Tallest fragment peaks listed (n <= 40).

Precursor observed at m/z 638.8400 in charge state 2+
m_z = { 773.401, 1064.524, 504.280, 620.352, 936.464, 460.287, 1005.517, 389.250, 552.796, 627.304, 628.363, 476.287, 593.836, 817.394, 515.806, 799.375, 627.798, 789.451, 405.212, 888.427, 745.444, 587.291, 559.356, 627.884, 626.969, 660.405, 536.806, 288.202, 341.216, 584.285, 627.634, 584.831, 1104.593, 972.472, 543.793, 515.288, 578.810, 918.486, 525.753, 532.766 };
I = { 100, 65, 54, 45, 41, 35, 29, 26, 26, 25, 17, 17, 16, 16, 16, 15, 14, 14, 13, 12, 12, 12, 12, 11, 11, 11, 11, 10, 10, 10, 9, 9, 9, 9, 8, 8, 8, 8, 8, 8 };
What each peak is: 288.202 y(2), 389.250 y(3), 460.287 y(4), 543.793 y(10)-18(2+), 552.796 y(10)(2+), 559.356 y(5), 660.405 y(6), 789.451 y(7), 799.375 b(8)-18, 817.394 b(8), 888.427 b(9), 918.486 y(8), 1005.517 y(9), 1104.593 y(10)
Peptide: TAVSEETVATLR
Assignment confidence: high
Competing matches: none
Mods: none | Chemical formula: C53H93N15O21 | Monoisotopic mass: 1275.6670 Da | Error: -1.3 ppm | Share of listed intensity explained: 29% | Bond coverage: 9 of 11 | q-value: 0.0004 | Order not fixed by the main ion series: T1-A2, L11-R12

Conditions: Proteolysis was carried out with trypsin. The instrument in this experiment was LTQ Orbitrap Velos; ions were fragmented by CID.